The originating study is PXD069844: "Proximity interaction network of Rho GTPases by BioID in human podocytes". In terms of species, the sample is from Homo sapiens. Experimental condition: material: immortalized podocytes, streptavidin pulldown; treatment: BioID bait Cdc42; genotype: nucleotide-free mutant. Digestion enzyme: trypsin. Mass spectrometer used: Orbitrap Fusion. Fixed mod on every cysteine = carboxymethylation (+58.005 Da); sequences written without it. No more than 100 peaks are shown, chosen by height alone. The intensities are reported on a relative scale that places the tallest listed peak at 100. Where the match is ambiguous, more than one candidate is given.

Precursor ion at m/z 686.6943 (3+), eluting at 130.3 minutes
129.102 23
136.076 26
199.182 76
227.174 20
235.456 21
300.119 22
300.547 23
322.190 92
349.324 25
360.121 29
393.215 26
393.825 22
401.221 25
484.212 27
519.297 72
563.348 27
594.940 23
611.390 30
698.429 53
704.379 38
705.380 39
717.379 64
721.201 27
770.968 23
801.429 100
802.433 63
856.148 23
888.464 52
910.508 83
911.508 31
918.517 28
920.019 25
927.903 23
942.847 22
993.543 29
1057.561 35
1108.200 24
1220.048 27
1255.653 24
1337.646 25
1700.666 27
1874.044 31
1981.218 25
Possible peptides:
1. LRDILSPDM(+15.99)ISPPLGDFR (fairly confident)
Mods: oxidation on M9; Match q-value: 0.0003; Protein's organism: Homo sapiens; Neutral mass: 2057.061 Da; Order not fixed by the main ion series: L1-L5, P7-D8, M9-I10, P13-D16, F17-R18
Fragment ions: 801.429 = y(7), 322.190 = y(2), 910.508 = b(8), 717.379 = b(13)-H2O^2, 802.433 = y(7) isotope, 698.429 = b(6), 888.464 = y(8), 704.379 = y(6), 911.508 = b(8) isotope, 611.390 = b(5), 993.543 = b(9)-CH4SO, 401.221 = y(7)^2, 300.119 = internal SPD